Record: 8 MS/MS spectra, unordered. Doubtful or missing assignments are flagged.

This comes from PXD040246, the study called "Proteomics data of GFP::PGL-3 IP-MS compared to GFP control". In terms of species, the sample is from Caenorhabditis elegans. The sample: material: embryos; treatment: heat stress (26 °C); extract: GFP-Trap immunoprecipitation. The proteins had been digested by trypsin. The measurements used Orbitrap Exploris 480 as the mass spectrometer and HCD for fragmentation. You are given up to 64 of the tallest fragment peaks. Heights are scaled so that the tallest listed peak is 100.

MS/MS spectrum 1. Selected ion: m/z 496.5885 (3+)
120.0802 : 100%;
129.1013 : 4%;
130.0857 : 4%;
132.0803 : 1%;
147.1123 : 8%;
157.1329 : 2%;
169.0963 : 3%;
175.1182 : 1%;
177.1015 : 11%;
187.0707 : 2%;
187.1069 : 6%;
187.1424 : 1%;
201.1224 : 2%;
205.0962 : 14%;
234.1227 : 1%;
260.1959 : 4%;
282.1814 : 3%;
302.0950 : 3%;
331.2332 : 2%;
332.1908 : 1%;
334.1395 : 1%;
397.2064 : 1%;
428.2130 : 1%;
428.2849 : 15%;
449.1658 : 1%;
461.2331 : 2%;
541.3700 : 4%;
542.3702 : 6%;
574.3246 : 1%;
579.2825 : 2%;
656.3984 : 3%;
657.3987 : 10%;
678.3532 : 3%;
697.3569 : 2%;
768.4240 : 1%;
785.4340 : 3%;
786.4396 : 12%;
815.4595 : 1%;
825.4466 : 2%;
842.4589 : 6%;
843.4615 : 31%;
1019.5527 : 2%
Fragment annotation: Imm-F (120.08), y1-H2O (129.10), y1-NH3 (130.09), y1 (147.11), int GF-CO (177.10), y2-NH3 (201.12), int GF (205.10), y3 (332.19), int LENA (428.21), y4 (461.23), y5 (574.32), y14(2+) (678.35), y8 (815.46), y10 (1019.55)
Assignment: MGAAHGFGALLENAK at M+1
P(correct): 95%
Modified residues: none | Cleavages seen: 7 of 14 | Protein's organism: Caenorhabditis elegans

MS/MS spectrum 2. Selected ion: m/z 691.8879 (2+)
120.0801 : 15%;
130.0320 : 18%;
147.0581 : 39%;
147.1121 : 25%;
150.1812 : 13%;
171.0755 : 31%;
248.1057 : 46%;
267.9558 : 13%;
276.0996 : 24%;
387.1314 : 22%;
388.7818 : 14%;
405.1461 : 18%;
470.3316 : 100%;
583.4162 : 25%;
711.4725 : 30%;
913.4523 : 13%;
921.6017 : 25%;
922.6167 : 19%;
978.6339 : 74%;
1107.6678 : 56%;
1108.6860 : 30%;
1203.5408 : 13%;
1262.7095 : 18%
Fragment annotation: a1 (147.06), y1 (147.11), a2 (248.11), b2 (276.10), b3-H2O (387.13), b3 (405.15), y4 (470.33), y5 (583.42), y6 (711.47), b8 (913.45), y8 (921.60), y9 (978.63), y10 (1107.67)
Assignment: C[+71.0371]TEGPLQLPLLK
P(correct): 75%

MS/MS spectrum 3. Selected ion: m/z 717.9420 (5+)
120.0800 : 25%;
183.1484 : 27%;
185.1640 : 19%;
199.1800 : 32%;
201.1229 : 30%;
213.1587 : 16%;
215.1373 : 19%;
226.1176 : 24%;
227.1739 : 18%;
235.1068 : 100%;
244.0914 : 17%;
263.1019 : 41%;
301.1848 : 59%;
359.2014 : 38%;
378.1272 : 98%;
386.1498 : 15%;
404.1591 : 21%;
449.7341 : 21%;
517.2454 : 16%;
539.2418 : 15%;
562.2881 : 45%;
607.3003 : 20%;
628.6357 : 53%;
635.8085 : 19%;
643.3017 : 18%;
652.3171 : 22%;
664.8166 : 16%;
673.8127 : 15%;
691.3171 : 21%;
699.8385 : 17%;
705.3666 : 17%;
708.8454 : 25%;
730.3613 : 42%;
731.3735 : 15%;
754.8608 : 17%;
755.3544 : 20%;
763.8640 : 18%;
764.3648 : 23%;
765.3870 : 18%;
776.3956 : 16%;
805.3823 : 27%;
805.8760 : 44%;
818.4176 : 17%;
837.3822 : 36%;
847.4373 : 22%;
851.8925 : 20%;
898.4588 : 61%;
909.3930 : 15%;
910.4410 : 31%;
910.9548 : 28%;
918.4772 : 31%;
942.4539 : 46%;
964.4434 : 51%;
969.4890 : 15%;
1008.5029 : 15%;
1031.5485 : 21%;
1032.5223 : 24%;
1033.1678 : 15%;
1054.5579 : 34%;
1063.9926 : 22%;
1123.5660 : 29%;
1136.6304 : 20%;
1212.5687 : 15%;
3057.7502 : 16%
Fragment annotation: Imm-F (120.08), int PQ (226.12), a2 (235.11), int GGE (244.09), b2 (263.10), y3 (359.20), b3 (378.13), y8(2+) (449.73), y10(2+) (562.29), y16(3+) (628.64), b14(2+) (673.81), y14(2+) (837.38), b18(2+) (851.89), y8 (898.46), y16(2+) (942.45), y9-H2O (1008.50), y19(2+) (1063.99), y10 (1123.57)
Assignment: DFDLGM[+15.9949]GRPGGLGGLGGEPIMQQM[+31.9898]PQPAPHHPSR
P(correct): 15%
Other candidates: DFDLGMGRP[+15.9949]GGLGGLGGEPIM[+31.9898]QQMPQPAPHHPSR (15%); DFDLGM[+15.9949]GRPGGLGGLGGEPIM[+31.9898]QQMPQPAPHHPSR (10%)
The fragments leave the site open.

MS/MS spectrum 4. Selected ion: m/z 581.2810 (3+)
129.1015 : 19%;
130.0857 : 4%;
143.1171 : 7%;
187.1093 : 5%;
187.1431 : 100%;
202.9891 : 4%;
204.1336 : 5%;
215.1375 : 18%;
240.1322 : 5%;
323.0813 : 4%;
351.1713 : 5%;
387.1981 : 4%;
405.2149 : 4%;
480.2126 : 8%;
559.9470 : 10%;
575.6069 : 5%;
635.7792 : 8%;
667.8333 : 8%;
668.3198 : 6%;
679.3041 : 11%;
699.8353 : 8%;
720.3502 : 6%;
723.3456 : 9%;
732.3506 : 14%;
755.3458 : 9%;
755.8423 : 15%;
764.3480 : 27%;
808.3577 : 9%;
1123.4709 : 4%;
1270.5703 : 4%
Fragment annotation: y1-H2O (129.10), y1-NH3 (130.09), y2-NH3 (187.11), a2 (187.14), y2 (204.13), b2 (215.14), y3 (351.17), int EKF (405.21), y4 (480.21), precursor-CH4SO(3+) (559.95), precursor-NH3(3+) (575.61), y10(2+) (635.78), y11-CH4SO(2+) (667.83), y6 (679.30), y11(2+) (699.84), y12-CH4SO(2+) (732.35), y12-H2O(2+) (755.35), y12-NH3(2+) (755.84), y12(2+) (764.35), y7 (808.36), y10 (1270.57)
Assignment: TIEKFEK[+58.0055]EAQEM[+15.9949]GK
P(correct): 65%

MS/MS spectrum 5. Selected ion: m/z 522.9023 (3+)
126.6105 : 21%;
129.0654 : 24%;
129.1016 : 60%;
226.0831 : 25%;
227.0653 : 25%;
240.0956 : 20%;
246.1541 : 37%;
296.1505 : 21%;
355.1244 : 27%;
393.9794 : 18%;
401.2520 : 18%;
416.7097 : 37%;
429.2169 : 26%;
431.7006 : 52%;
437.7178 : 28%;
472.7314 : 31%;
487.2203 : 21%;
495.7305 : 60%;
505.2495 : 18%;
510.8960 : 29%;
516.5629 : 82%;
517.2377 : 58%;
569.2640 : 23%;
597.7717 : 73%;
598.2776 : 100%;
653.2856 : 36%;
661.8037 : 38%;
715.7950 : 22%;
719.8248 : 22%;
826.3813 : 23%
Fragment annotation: b2-H2O (226.08), b2-NH3 (227.07), y2 (246.15), b3-NH3 (355.12), y7(2+) (431.70), y8-NH3(2+) (487.22), y8(2+) (495.73), precursor-H2O(3+) (516.56), y9(2+) (569.26), y10(2+) (597.77), y10(2+) iso1 (598.28), y11-NH3(2+) (653.29), y11(2+) (661.80)
Assignment: QDQGFQSERDEAR at M+1
P(correct): 98%
Modified residues: none | Cleavages seen: 6 of 12 | Protein's organism: Caenorhabditis elegans

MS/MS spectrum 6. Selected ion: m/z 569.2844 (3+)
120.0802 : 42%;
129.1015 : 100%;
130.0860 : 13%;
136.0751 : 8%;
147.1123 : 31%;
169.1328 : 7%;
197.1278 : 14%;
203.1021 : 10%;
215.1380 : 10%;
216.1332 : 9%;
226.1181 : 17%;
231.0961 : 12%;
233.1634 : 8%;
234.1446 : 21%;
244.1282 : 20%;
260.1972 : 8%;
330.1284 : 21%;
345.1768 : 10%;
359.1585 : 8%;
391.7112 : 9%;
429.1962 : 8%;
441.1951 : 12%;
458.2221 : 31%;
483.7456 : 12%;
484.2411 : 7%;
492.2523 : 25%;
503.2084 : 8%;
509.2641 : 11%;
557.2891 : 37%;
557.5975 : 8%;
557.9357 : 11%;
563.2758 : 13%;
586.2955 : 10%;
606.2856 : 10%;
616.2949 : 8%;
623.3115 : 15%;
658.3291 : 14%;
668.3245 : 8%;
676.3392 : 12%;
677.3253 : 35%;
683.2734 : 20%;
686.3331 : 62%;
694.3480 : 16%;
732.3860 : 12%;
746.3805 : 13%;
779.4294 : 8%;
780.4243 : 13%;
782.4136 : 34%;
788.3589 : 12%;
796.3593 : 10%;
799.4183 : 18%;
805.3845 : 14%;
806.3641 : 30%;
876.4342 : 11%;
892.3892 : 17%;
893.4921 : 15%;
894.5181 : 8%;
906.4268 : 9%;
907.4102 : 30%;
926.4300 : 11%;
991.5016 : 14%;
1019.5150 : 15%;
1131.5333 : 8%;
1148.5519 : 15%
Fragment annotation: none
Assignment: unknown

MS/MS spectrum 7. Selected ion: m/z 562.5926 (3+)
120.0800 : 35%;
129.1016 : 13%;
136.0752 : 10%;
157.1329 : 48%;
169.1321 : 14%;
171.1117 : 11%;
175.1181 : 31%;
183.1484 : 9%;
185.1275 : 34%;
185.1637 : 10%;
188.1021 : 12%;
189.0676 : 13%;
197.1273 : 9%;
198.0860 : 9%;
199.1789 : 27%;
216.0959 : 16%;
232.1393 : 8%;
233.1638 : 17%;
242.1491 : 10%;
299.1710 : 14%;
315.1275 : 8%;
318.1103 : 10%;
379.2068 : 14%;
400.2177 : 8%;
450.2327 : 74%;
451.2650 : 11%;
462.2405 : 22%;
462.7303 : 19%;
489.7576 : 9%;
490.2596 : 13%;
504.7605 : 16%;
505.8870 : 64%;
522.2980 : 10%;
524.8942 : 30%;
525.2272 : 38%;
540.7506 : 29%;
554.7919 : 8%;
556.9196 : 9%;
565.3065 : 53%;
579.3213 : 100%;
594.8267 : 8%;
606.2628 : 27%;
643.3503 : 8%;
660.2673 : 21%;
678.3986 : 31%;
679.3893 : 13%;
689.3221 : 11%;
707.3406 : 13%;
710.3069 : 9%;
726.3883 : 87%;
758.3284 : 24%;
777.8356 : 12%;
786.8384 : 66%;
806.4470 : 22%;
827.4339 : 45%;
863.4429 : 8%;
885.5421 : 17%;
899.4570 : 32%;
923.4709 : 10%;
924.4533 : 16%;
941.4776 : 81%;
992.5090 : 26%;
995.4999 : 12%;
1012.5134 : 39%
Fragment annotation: Imm-Y (136.08), b2 (171.11), y1 (175.12), y13(3+) (505.89), y14(3+) (524.89), y14(3+) iso1 (525.23), precursor-NH3(3+) (556.92), y5 (606.26), y11(2+) (660.27), y13(2+) (758.33), y14-H2O(2+) (777.84), y14(2+) (786.84)
Assignment: LGPVVIYGQDAEC[+57.0215]AR, carrying a calcium ion in place of two protons (+37.947 Da) at an undetermined site
P(correct): 40%

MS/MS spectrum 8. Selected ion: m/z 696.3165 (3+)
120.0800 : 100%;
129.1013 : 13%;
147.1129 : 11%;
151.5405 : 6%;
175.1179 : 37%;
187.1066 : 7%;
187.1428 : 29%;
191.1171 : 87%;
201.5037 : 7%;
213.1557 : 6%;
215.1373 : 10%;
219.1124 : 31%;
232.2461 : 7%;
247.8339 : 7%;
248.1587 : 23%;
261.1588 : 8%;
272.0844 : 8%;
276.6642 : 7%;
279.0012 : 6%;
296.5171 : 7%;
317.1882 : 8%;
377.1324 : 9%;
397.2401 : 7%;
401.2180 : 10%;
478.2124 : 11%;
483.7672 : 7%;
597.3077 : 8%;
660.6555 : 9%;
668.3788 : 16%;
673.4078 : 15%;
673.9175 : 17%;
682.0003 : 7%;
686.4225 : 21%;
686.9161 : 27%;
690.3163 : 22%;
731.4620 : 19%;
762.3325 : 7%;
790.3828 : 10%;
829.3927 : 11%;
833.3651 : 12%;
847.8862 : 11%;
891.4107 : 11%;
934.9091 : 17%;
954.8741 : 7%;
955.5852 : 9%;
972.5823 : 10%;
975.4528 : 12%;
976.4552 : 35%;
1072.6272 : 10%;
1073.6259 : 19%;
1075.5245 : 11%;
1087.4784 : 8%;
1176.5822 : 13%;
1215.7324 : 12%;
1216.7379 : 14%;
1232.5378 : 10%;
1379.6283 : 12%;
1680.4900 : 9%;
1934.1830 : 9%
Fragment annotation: Imm-F (120.08), y1-H2O (129.10), y1 (147.11), a2 (191.12), b2 (219.11), y2 (248.16), int LF (261.16), int SSDS (377.13), y4 (478.21), y12(2+) (690.32), y6 (762.33), y14(2+) (790.38), y7 (833.37), y15(2+) (847.89), y16(2+) (891.41), y17(2+) (934.91), y9 (975.45), y11 (1232.54), y12 (1379.63)
Assignment: AFSSDSLFEQAAAHFN[+0.9840]DTK
P(correct): 95%
Modified residues: deamidation on N16 | Precursor mass error: -0.1 ppm | Cleavages seen: 12 of 18 | Protein's organism: Caenorhabditis elegans